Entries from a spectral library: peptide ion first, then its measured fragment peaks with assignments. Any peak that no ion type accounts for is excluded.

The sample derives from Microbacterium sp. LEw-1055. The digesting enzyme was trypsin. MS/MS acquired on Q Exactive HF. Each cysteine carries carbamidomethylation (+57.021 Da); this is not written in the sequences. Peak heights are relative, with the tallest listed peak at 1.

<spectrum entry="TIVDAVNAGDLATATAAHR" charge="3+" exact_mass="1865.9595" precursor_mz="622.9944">
<mz>158.093 159.076 175.119 186.088 187.072 187.144 214.117 215.103 215.139 285.155 286.140 358.134 383.216 454.252 555.299 626.336 727.386 798.425 911.498 1026.531 1083.543 1154.585 1268.625</mz>
<RelativeIntensity>0.02 0.03 0.12 0.03 0.05 1.00 0.02 0.13 0.23 0.03 0.19 0.02 0.03 0.03 0.08 0.09 0.14 0.17 0.09 0.03 0.11 0.07 0.08</RelativeIntensity>
<ann>"y1-17" "internal-DA-28" "y1" "internal-NA" "internal-DA" "a2" "internal-VN" "internal-VD" "b2" "internal-AVN" "internal-VDA" "internal-NAGD" "y3" "y4" "y5" "y6" "y7" "y8" "y9" "y10" "y11" "y12" "y13"</ann>
</spectrum>
Certainty: almost certain, 99%

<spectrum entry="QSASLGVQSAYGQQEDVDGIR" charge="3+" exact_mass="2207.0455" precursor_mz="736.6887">
<mz>175.118 198.088 216.099 345.224 460.252 559.322 674.348 803.394 931.435 1116.522 1279.576</mz>
<RelativeIntensity>0.66 0.21 0.10 1.00 0.17 0.21 0.14 0.16 0.14 0.20 0.14</RelativeIntensity>
<ann>"y1" "b2-18" "b2" "y3" "y4" "y5" "y6" "y7" "y8" "y10" "y11"</ann>
</spectrum>
Certainty: almost certain, 99%